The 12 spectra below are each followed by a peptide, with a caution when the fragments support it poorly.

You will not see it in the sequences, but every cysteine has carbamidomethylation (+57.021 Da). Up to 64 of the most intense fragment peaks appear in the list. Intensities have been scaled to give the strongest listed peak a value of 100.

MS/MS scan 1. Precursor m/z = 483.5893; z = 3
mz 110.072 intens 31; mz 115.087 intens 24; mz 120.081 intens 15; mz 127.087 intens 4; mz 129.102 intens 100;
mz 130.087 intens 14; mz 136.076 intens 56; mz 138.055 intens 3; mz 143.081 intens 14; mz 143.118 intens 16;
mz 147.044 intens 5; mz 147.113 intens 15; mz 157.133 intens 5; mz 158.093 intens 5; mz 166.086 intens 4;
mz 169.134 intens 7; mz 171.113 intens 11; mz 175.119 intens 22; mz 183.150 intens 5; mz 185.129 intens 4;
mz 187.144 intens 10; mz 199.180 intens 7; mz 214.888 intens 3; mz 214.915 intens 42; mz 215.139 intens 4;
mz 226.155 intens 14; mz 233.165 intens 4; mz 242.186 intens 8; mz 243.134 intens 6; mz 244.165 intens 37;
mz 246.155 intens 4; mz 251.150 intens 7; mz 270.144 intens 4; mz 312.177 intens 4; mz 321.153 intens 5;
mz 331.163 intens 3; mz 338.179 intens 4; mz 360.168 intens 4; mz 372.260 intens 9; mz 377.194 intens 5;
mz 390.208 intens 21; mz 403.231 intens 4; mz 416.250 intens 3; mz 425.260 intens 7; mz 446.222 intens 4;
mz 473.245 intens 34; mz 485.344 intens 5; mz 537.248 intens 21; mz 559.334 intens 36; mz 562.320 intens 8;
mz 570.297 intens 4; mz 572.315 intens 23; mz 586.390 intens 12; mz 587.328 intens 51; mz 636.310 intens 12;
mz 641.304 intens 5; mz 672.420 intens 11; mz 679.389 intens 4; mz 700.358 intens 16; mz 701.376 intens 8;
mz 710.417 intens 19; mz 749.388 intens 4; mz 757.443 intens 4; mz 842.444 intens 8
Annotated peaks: y1 = 175.119; y4 = 390.208; y5 = 537.248; y6 = 636.310; y7 = 749.388; b2 = 143.081; b7 = 700.358; y1-17 = 158.093; y5-64 = 473.245; y6-64 = 572.315; y11-18^2+ = 587.328; a2 = 115.087
Ranked matches:
* AADSKNILVM(+15.99)GGTR (0.80)

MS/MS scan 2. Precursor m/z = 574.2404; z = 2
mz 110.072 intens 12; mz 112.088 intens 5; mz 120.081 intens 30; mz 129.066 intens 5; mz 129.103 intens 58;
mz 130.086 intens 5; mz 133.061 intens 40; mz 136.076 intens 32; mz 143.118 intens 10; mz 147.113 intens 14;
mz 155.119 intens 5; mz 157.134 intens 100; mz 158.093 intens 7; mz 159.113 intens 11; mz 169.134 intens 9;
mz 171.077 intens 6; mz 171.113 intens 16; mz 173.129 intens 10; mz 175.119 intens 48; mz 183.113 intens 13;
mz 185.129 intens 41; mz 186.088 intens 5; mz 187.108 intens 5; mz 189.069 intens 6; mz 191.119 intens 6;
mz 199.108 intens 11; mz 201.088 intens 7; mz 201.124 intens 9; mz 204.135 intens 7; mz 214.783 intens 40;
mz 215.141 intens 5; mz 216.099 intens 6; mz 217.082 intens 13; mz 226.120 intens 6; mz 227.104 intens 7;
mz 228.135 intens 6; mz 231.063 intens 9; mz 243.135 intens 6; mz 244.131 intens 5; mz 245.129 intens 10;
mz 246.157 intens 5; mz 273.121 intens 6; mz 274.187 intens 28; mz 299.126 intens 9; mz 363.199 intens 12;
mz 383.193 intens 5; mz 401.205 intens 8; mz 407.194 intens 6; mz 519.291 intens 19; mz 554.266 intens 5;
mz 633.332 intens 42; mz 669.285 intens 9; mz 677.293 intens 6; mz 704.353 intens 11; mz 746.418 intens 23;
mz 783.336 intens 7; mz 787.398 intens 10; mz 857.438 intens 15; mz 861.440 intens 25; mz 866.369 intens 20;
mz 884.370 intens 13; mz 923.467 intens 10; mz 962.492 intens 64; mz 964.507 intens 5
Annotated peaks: y2 = 133.061; b3 = 407.194; b4 = 554.266; b5 = 669.285; b6 = 783.336; b7 = 884.370; b7-18 = 866.369; immonium F = 120.081; immonium Y = 136.076
Ranked matches:
* KYDFDNTMGG (0.90)
Calculated mass: 1146.4652 Da

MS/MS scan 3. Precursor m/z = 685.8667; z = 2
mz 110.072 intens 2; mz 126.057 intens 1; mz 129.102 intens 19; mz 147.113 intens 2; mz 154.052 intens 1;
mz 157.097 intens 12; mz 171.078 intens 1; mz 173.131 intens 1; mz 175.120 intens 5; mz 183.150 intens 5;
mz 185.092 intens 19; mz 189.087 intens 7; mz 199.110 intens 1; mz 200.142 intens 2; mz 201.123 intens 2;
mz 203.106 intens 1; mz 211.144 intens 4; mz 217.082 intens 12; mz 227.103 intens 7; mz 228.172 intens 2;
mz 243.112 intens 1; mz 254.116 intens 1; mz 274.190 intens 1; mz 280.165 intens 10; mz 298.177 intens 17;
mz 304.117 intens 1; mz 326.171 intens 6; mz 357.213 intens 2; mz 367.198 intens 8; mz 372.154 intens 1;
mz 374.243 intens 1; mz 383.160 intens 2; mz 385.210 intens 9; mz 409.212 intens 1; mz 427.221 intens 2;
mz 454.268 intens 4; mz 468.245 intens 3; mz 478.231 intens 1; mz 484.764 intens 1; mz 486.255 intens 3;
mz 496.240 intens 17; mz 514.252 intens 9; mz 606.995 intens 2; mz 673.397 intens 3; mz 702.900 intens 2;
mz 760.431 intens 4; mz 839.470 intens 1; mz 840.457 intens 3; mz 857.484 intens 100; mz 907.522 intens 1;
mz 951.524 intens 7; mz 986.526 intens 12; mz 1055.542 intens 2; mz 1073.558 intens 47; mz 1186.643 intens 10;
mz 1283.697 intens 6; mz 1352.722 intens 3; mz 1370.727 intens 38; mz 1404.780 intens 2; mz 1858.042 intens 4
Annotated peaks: y1 = 175.120; y2 = 274.190; y6 = 673.397; y7 = 760.431; y8 = 857.484; y9 = 986.526; y10 = 1073.558; y11 = 1186.643; y12 = 1283.697; b2 = 185.092; b3 = 298.177; b4 = 385.210; b5 = 514.252; y8-18 = 839.470; y8-17 = 840.457; y9-18^2+ = 484.764; y10-18 = 1055.542; b3-18 = 280.165; b4-18 = 367.198; b5-18 = 496.240; a2 = 157.097; a4 = 357.213; a5 = 486.255; p = 1370.727; PI-28 internal = 183.150; SE-28 internal = 189.087; IS internal = 201.123; PI internal = 211.144; SE internal = 217.082; EP internal = 227.103; KV internal = 228.172; PISE internal = 427.221
Ranked matches:
* SPISEPSSPSKVR (0.99)
Calculated mass: 1369.7201 Da

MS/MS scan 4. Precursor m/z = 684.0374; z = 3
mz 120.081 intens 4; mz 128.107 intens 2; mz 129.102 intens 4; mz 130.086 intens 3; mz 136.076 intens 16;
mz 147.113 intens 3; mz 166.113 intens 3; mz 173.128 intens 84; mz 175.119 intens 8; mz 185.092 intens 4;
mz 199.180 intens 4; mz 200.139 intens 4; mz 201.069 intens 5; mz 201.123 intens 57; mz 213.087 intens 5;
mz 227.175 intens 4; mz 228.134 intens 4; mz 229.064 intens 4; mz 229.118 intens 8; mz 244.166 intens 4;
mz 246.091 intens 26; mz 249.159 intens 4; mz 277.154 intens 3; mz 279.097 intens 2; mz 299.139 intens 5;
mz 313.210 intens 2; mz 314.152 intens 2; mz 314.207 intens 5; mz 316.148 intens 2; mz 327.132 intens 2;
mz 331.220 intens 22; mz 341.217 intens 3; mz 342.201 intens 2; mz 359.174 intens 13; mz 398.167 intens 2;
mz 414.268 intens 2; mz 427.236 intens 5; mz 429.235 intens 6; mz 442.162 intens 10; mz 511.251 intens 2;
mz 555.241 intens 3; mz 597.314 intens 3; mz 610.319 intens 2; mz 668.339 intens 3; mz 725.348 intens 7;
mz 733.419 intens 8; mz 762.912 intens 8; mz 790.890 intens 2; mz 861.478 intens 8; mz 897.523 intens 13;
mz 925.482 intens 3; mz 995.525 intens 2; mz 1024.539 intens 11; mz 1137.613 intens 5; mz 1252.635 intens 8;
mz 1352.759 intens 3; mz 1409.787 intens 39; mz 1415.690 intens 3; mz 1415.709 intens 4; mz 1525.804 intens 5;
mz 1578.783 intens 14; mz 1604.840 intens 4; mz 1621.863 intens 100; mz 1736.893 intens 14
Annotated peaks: y1 = 175.119; y2 = 331.220; y2^2+ = 166.113; y8 = 897.523; y13 = 1352.759; y14 = 1409.787; y15^2+ = 762.912; y16 = 1621.863; y17 = 1736.893; b2 = 201.123; b3 = 314.207; b4 = 429.235; b17 = 1604.840; y2-18 = 313.210; y5-17 = 597.314; y9-17 = 995.525; a2 = 173.128; DP-28 internal = 185.092; LI-28 internal = 199.180; DP internal = 213.087; LI internal = 227.175; ID internal = 229.118; PDGG internal = 327.132; GALV internal = 341.217; LID internal = 342.201; PDGGA internal = 398.167; PDGGAL internal = 511.251
Ranked matches:
* SLIDPDGGALVDLVAPADRR (0.99)
Calculated mass: 2049.0855 Da

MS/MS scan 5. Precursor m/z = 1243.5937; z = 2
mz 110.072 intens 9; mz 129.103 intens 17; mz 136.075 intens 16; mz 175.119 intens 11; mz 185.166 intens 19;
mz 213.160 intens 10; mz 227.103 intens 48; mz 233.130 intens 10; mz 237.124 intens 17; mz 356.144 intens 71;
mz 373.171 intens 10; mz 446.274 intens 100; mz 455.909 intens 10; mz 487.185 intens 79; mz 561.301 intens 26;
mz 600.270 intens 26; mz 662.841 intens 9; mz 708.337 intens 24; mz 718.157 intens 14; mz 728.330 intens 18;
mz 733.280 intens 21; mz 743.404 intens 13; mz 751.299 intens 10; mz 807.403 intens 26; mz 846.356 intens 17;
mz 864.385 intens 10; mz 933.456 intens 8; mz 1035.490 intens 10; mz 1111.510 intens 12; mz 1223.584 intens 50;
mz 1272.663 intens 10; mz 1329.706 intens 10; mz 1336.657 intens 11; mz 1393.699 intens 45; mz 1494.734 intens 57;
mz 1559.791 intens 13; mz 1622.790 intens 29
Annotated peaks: y1 = 175.119; y4 = 446.274; y5 = 561.301; y6 = 708.337; y7 = 807.403; y11 = 1223.584; y12 = 1336.657; y13 = 1393.699; y14 = 1494.734; y15 = 1622.790; b6 = 751.299; b7 = 864.385; y7-64 = 743.404; y13-64 = 1329.706; b6-18 = 733.280; b7-18 = 846.356; a2 = 237.124; PE internal = 227.103; PEE internal = 356.144; PEEM internal = 487.185; PEEMI internal = 600.270; PEEMIQ internal = 728.330; immonium Y = 136.075
Ranked matches:
* TYPEEMIQTGISTIDVM(+15.99)N(+0.98)SIAR (0.98)
Calculated mass: 2485.1716 Da

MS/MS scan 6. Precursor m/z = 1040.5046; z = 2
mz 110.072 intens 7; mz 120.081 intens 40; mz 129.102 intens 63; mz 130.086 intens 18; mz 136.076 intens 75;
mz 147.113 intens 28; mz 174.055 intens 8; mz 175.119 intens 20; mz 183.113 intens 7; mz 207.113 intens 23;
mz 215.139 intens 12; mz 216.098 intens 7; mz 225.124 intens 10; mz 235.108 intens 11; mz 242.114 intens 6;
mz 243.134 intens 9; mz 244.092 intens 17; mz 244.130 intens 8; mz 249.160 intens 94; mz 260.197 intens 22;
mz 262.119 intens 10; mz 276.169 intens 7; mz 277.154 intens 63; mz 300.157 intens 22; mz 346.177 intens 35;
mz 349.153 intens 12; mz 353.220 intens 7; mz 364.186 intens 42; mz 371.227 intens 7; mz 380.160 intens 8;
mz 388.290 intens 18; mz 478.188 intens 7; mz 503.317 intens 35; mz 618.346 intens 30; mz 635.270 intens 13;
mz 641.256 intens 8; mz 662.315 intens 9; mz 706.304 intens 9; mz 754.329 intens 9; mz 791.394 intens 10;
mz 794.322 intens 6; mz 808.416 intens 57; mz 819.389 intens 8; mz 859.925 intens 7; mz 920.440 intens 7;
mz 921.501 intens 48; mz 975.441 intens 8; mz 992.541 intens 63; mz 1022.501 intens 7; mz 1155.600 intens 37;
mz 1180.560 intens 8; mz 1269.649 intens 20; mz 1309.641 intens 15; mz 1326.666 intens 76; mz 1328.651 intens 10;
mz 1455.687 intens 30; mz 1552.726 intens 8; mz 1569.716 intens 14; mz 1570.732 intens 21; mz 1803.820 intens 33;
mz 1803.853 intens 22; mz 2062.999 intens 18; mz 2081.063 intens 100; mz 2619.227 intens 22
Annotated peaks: y1 = 147.113; y2 = 260.197; y3 = 388.290; y4 = 503.317; y5 = 618.346; y6 = 808.416; y7 = 921.501; y8 = 992.541; y9 = 1155.600; y10 = 1269.649; y11 = 1326.666; y15 = 1803.853; b2 = 277.154; b3 = 364.186; y1-18 = 129.102; y1-17 = 130.086; y6-17 = 791.394; y11-17 = 1309.641; y13-17 = 1552.726; y16-17^2+ = 975.441; b3-18 = 346.177; a2 = 249.160; SF-28 internal = 207.113; NE-28 internal = 216.098; SF internal = 235.108; NE internal = 244.092; DK internal = 244.130; FN internal = 262.119; SFN internal = 349.153; immonium F = 120.081; immonium Y = 136.076
Ranked matches:
* IYSFNEGNYALW(+3.99)DDKLK (0.90)
Calculated mass: 2078.9949 Da

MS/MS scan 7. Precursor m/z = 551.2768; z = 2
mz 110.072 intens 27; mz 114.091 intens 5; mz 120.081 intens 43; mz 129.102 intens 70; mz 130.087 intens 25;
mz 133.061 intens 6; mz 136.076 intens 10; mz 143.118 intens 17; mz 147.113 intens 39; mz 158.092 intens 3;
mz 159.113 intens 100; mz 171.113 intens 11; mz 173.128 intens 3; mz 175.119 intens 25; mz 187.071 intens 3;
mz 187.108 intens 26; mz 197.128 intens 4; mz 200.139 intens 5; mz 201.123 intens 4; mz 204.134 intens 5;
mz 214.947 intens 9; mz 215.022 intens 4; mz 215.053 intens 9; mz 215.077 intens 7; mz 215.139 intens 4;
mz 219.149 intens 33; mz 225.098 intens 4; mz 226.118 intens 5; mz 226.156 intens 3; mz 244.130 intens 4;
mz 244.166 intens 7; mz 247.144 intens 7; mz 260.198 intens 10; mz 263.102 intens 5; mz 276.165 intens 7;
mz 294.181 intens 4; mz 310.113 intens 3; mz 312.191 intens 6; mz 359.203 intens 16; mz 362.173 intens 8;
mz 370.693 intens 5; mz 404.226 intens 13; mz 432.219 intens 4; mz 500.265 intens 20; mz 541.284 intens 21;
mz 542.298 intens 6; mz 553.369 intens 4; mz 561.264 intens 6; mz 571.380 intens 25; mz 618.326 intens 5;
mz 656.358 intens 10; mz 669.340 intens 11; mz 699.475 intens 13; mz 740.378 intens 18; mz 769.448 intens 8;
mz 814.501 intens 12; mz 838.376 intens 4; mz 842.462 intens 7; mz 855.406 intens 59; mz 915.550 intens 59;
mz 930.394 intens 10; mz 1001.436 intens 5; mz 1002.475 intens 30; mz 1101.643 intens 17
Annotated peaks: y1 = 175.119; y2 = 276.165; y3 = 404.226; y4 = 541.284; y5 = 669.340; y6 = 740.378; y6^2+ = 370.693; y7 = 855.406; y8 = 1002.475; b2 = 247.144; b3 = 362.173; b5 = 561.264; y1-17 = 158.092; y7-17 = 838.376; a2 = 219.149; immonium H = 110.072; immonium F = 120.081
Ranked matches:
* VFDAQHQTR (0.99)
Calculated mass: 1100.5363 Da

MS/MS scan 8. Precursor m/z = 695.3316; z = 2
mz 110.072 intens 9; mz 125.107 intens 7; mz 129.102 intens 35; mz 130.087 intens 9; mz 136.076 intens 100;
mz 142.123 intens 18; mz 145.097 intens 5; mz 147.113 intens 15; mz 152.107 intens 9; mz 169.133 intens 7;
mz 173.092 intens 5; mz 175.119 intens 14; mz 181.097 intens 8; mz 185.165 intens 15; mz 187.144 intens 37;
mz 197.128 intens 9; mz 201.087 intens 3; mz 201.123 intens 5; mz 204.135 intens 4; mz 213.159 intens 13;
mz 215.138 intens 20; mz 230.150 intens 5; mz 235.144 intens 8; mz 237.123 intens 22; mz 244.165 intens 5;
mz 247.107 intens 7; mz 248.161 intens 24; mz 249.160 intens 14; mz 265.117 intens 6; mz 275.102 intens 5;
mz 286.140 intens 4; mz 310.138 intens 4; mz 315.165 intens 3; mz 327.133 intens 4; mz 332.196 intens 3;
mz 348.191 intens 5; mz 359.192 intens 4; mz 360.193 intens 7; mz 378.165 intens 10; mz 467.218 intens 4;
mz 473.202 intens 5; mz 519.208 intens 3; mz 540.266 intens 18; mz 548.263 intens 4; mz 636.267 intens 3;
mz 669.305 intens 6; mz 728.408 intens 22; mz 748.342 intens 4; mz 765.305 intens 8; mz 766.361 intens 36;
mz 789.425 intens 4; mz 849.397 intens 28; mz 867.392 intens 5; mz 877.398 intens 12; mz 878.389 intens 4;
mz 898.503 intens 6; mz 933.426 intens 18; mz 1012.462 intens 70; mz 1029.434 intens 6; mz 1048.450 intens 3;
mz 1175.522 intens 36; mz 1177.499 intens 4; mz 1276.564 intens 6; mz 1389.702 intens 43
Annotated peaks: y1 = 147.113; y2 = 248.161; y4 = 540.266; y5 = 669.305; y6 = 766.361; y7 = 849.397; y8 = 1012.462; y9 = 1175.522; y10 = 1276.564; b2 = 215.138; y1-18 = 129.102; y1-17 = 130.087; y2-18 = 230.150; y3-18 = 359.192; y6-18 = 748.342; b2-18 = 197.128; b3-18 = 360.193; a2 = 187.144; T(-18.01)P internal = 181.097; TY-28 internal = 237.123; YT(-18.01) internal = 247.107; TY internal = 265.117; T(-18.01)PE internal = 310.138; YY internal = 327.133; YT(-18.01)PE internal = 473.202; PEYE internal = 519.208; immonium Y = 136.076
Ranked matches:
* LTYYT(-18.01)PEYETK (0.90)
Calculated mass: 1388.6500 Da

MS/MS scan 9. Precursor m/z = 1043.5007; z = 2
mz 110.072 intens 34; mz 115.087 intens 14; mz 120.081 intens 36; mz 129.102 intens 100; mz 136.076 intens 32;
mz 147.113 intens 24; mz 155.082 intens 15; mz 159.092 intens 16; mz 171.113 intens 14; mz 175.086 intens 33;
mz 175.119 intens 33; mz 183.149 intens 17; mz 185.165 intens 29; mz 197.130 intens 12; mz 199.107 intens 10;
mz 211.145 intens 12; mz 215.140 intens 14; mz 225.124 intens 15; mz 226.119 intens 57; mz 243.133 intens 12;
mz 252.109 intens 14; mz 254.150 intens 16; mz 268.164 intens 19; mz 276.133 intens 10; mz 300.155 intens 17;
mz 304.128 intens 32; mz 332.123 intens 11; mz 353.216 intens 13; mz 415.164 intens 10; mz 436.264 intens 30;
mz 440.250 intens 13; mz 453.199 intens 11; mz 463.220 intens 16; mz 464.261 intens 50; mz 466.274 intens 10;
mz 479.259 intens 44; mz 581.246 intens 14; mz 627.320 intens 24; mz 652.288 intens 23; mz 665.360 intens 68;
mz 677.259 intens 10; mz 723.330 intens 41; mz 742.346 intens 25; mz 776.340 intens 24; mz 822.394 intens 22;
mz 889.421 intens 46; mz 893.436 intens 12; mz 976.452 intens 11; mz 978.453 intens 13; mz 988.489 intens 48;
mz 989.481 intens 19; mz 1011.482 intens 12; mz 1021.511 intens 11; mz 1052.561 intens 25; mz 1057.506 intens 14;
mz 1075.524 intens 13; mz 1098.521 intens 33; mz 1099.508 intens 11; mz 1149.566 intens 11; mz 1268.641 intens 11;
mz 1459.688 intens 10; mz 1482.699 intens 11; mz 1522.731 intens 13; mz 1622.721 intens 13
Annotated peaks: y3 = 463.220; y8 = 1011.482; y9 = 1098.521; y12 = 1459.688; y13 = 1622.721; b5 = 464.261; b6 = 627.320; b7 = 742.346; b8 = 889.421; b9 = 988.489; b10 = 1075.524; b14 = 1522.731; y2-18 = 243.133; y17-17^2+ = 978.453; b10-18 = 1057.506; a2 = 185.165; a5 = 436.264; GGH internal = 252.109; immonium H = 110.072; immonium F = 120.081; immonium Y = 136.076; immonium W = 159.092
Ranked matches:
* LVGGHYDFVSGKFDTW(+15.99)EL (0.40)

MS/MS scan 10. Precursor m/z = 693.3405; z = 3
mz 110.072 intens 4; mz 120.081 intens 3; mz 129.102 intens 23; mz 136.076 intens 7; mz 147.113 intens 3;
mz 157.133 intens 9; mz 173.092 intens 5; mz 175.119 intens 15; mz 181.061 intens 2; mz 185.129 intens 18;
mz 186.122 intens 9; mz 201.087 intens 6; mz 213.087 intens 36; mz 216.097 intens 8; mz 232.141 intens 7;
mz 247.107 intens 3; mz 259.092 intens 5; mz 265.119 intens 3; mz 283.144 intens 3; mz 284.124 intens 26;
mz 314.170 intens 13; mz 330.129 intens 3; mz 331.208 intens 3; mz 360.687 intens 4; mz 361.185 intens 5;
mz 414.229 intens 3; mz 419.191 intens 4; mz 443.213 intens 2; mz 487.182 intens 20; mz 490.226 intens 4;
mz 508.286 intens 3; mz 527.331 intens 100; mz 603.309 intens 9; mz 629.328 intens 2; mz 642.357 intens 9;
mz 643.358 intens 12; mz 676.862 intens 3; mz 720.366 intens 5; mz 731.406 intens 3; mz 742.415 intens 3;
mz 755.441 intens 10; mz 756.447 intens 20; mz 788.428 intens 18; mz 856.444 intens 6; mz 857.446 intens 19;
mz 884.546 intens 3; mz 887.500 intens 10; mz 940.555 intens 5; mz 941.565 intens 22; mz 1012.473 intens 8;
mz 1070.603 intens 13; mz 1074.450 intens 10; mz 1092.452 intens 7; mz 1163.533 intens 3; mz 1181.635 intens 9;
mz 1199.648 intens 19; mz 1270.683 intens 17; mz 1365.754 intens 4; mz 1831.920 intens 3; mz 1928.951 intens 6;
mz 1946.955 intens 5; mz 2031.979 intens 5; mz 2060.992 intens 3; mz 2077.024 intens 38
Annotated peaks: y1 = 175.119; y3 = 361.185; y4 = 490.226; y5 = 603.309; y6 = 731.406; y7 = 788.428; y8 = 887.500; y13^2+ = 676.862; y18 = 1831.920; y19 = 1946.955; b11 = 1092.452; y19-18 = 1928.951; b11-18 = 1074.450; immonium H = 110.072
Ranked matches:
* MS(+27.99)GGDHIHAGTVVGKLEGER (0.65)
* (+27.99)-MSGGDHIHAGTVVGKLEGER (0.15)
* MSGGDHIHAGT(+27.99)VVGKLEGER (0.05)
Localization is not certain.

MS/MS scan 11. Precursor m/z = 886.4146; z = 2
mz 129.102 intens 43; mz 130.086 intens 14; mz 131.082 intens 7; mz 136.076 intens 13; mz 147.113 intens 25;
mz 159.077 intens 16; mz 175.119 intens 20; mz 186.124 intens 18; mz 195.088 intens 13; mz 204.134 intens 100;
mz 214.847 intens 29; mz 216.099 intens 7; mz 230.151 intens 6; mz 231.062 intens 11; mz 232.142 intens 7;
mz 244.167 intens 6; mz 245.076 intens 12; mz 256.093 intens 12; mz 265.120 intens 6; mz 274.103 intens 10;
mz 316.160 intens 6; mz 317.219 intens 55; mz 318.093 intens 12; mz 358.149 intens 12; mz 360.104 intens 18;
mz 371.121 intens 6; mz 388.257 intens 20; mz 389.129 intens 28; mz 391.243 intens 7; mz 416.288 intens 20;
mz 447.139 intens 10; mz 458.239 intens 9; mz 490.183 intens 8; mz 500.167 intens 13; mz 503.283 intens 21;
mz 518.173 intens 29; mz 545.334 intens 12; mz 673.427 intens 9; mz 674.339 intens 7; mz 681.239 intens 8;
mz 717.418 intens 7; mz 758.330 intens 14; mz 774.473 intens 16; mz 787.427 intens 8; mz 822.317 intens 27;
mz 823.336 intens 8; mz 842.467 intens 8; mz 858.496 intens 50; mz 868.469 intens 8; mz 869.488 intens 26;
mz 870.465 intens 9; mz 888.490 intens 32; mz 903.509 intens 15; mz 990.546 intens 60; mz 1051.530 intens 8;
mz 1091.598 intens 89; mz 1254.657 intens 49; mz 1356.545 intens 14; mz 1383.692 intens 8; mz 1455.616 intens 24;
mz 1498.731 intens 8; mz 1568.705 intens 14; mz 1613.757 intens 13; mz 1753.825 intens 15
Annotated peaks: y1 = 147.113; y2 = 204.134; y3 = 317.219; y4 = 416.288; y5 = 545.334; y6 = 673.427; y7 = 774.473; y8 = 903.509; y9 = 990.546; y10 = 1091.598; y11 = 1254.657; y12 = 1383.692; y13 = 1498.731; y14 = 1613.757; b2 = 159.077; b3 = 274.103; b4 = 389.129; b5 = 518.173; b6 = 681.239; b12 = 1356.545; b13 = 1455.616; b14 = 1568.705; y1-18 = 129.102; y1-17 = 130.086; y2-18 = 186.124; b3-18 = 256.093; b4-18 = 371.121; b5-18 = 500.167; a2 = 131.082; TK internal = 230.151; DD internal = 231.062; DE internal = 245.076; YT internal = 265.120; SDD internal = 318.093; DDE internal = 360.104; SDDE internal = 447.139; immonium Y = 136.076
Ranked matches:
* ASDDEYTSETKEVIGK (0.99)
Calculated mass: 1770.8160 Da

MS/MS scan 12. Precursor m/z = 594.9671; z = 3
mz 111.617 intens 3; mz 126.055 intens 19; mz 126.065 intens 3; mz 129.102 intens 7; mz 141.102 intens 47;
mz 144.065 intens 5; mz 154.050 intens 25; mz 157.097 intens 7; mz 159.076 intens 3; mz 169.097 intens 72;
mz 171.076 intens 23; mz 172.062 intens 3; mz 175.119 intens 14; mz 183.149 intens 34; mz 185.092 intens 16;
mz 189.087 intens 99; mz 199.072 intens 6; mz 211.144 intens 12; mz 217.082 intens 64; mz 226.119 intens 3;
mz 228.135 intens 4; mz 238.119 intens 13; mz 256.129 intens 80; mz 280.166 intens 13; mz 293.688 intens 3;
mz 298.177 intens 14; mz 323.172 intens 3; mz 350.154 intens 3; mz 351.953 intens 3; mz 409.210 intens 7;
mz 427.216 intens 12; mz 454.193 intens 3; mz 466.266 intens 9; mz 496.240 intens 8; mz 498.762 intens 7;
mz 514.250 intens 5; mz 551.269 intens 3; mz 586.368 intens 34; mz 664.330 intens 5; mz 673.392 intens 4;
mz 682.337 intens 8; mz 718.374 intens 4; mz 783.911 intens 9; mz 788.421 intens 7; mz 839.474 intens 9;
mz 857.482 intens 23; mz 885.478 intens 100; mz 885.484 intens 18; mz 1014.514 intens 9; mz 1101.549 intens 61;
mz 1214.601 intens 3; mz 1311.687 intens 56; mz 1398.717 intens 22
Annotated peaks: y1 = 175.119; y5 = 586.368; y5^2+ = 293.688; y6 = 673.392; y7 = 788.421; y8 = 885.478; y9 = 1014.514; y10 = 1101.549; y12 = 1311.687; y13 = 1398.717; y15^2+ = 783.911; b2 = 217.082; b7 = 682.337; y9-18^2+ = 498.762; b2-18 = 199.072; b5-18 = 454.193; b7-18 = 664.330; a2 = 189.087; PA-28 internal = 141.102; SP-28 internal = 157.097; AS internal = 159.076; PA internal = 169.097; PI-28 internal = 183.149; SP internal = 185.092; PI internal = 211.144; PAS-18 internal = 238.119; PAS internal = 256.129; SPI-18 internal = 280.166; SPI internal = 298.177; PISE internal = 427.216; PASPI internal = 466.266
Ranked matches:
* SEPASPISEPS(+27.99)SPSKVR (0.80)
* SEPASPISEPSS(+27.99)PSKVR (0.10)
Localization is not certain.

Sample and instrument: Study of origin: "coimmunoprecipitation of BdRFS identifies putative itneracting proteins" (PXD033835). The sample analysed here came from Brachypodium distachyon. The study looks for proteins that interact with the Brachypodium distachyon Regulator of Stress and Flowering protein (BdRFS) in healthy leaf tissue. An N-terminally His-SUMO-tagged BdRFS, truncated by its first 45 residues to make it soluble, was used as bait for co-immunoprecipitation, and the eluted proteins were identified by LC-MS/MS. The protein sample was treated with trypsin for digestion. Spectra from Q Exactive HF. Where isotope peaks gave a fragment's charge, it was converted to its singly charged m/z.